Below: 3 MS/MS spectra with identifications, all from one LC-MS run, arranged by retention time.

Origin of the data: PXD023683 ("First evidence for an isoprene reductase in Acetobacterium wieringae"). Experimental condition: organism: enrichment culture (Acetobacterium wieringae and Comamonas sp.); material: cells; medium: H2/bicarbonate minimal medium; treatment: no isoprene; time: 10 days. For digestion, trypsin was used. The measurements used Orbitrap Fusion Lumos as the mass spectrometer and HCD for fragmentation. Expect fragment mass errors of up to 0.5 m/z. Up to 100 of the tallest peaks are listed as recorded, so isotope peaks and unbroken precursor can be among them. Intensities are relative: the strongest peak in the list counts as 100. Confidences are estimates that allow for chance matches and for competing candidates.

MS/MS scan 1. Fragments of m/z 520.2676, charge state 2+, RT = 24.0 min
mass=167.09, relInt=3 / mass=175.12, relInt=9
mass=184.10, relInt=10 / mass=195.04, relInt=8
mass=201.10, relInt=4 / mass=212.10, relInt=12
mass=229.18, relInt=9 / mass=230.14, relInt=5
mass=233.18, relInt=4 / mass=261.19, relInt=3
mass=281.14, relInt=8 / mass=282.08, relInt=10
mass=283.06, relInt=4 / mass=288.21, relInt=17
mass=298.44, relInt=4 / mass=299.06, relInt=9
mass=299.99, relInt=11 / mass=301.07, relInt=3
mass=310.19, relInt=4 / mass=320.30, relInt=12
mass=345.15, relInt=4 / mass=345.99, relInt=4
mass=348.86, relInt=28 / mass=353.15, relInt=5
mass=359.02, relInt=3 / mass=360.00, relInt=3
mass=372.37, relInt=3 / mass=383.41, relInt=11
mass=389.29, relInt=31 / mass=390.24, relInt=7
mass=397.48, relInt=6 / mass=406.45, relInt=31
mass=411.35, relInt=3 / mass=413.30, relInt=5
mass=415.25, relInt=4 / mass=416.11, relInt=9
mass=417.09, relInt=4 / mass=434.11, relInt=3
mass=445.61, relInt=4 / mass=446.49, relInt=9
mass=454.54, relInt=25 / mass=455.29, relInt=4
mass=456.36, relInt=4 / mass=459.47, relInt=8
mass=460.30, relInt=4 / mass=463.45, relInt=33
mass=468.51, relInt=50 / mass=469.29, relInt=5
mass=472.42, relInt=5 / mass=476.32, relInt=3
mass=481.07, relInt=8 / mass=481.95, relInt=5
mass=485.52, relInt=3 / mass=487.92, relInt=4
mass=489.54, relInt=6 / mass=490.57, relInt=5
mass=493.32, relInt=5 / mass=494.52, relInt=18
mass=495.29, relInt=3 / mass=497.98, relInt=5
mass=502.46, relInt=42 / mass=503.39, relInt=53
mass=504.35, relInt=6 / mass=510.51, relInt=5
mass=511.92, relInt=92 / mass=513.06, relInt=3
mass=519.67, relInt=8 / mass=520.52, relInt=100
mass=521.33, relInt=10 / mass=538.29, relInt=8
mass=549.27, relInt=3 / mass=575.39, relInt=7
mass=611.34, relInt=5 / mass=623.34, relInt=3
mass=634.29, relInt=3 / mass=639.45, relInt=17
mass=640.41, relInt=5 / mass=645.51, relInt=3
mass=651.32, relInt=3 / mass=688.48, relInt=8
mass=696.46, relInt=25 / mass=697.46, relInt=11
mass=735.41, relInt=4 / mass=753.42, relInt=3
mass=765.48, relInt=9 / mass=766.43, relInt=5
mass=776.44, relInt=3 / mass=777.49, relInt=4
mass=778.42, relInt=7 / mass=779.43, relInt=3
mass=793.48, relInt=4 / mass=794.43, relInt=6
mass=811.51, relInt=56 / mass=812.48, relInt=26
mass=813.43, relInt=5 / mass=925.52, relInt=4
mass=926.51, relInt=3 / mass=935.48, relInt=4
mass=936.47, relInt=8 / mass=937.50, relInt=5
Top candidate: NNN[Deamidated]GHITIR (99%)
Formula: C42H70N16O15
Mass error: -0.0 ppm
Explained intensity: 37%
Observed mass: 1038.521 Da
Ion assignments: 811.51 (y7), 502.46 (y4), 463.45 (y8++), 389.29 (y3), 406.45 (y7++), 348.86 (y6++), 812.48 (y7 isotope), 696.46 (y6), 639.45 (y5), 288.21 (y2), 320.30 (y5++), 212.10 (b2-NH3), 697.46 (y6 isotope), 229.18 (b2), 175.12 (y1), 538.29 (b5), 390.24 (y3 isotope), 794.43 (y7-NH3), 640.41 (y5 isotope), 201.10 (a2), 735.41 (b7-NH3), 793.48 (y7-H2O), 925.52 (y8), 651.32 (b6), 623.34 (a6), 634.29 (b6-NH3), 926.51 (y8 isotope)

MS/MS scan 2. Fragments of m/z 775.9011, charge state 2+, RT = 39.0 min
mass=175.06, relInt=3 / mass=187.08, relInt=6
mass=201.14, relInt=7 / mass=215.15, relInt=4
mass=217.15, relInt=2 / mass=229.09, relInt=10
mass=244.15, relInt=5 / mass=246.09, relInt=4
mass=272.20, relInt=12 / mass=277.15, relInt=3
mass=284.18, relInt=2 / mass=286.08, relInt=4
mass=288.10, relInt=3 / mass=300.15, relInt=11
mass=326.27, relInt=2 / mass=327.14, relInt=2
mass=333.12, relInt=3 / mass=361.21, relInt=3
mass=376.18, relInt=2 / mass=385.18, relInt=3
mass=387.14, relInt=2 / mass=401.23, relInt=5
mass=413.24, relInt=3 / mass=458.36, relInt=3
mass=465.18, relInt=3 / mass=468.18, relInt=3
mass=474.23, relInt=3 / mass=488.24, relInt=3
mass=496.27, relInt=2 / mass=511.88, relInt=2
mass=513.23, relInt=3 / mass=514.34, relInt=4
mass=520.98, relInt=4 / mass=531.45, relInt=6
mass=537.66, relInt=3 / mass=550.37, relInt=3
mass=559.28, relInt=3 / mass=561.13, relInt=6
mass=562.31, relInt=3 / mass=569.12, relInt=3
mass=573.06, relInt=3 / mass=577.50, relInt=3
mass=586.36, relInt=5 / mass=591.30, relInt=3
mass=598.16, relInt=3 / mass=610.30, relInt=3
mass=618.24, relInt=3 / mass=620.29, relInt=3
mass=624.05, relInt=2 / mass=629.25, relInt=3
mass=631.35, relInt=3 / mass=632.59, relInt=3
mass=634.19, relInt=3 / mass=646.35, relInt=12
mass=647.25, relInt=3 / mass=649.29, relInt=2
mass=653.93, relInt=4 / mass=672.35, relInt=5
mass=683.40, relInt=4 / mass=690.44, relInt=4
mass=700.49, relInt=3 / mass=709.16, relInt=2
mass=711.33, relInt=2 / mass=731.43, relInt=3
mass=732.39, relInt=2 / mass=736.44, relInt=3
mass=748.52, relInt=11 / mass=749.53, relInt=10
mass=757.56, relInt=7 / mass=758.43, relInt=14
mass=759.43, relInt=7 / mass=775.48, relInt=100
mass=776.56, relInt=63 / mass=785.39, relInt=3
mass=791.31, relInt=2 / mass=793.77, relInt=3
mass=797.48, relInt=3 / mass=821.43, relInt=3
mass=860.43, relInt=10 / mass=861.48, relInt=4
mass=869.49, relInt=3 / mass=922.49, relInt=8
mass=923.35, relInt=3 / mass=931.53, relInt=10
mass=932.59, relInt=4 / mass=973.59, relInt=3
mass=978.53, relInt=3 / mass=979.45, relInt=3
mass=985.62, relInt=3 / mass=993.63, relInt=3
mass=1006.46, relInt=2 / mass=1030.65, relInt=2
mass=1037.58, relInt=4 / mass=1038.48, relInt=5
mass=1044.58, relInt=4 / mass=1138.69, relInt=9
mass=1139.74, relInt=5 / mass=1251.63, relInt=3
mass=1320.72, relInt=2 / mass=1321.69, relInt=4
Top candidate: DIALTDYIN[Deamidated]GLDVK (99%)
Formula: C69H111N15O25
Mass error: +0.1 ppm
Explained intensity: 22%
Observed mass: 1549.788 Da
Ion assignments: 272.20 (a3), 646.35 (y6), 300.15 (b3), 229.09 (b2), 1138.69 (y10), 922.49 (y8), 759.43 (y7), 201.14 (a2), 531.45 (y5), 1139.74 (y10 isotope), 1037.58 (y9), 246.09 (y2), 514.34 (b5), 361.21 (y3), 629.25 (b6), 474.23 (y4), 923.35 (y8 isotope), 385.18 (a4), 413.24 (b4), 647.25 (y6 isotope), 1251.63 (y11), 496.27 (b5-H2O)

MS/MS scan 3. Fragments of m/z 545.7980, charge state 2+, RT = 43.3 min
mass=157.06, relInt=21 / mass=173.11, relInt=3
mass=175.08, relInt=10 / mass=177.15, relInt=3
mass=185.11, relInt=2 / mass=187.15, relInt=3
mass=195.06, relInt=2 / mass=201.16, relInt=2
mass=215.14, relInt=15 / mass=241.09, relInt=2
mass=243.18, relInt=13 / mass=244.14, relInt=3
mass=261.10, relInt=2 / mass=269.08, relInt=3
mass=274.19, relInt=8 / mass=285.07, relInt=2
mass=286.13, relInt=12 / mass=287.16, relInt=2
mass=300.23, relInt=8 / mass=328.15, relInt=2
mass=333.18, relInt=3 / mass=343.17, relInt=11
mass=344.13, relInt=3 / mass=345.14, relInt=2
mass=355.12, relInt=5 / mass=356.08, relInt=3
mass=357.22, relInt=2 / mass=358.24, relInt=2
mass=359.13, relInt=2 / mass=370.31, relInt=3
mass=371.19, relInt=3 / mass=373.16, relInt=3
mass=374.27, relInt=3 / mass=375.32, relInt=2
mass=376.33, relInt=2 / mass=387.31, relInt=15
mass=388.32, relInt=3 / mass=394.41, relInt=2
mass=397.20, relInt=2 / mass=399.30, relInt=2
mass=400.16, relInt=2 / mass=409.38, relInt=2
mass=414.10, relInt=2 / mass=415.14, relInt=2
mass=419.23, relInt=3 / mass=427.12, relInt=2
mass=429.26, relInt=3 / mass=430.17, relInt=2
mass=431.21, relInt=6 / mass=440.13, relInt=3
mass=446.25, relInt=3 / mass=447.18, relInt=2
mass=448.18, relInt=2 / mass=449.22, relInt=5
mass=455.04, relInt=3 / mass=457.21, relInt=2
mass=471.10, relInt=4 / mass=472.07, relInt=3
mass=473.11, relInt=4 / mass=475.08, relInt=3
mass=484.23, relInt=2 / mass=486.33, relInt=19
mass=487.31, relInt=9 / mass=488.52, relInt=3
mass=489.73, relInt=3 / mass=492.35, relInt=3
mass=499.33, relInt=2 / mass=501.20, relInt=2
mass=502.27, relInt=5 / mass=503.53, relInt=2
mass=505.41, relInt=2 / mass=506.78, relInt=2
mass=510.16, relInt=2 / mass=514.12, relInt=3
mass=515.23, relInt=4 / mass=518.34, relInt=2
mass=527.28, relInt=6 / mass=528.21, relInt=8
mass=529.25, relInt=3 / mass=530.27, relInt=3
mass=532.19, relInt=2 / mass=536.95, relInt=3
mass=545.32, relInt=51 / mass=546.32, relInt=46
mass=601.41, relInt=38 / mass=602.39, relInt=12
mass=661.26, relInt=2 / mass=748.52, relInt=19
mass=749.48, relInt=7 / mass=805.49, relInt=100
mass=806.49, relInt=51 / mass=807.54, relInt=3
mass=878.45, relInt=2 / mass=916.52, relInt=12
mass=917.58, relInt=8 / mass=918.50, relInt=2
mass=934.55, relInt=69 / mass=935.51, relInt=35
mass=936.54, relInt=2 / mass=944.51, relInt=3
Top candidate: [Carbamyl]-LEGFDVLVR (85%); or other (15%)
Formula: C49H79N13O15
Mass error: -0.4 ppm
Explained intensity: 55%
Observed mass: 1089.581 Da
Ion assignments: 805.49 (y7), 934.55 (y8), 806.49 (y7 isotope), 601.41 (y5), 935.51 (y8 isotope), 157.06 (b1), 748.52 (y6), 486.33 (y4), 387.31 (y3), 916.52 (b8), 286.13 (b2), 602.39 (y5 isotope), 343.17 (b3), 175.08 (y1), 274.19 (y2), 749.48 (y6 isotope), 388.32 (y3 isotope), 370.31 (y3-NH3)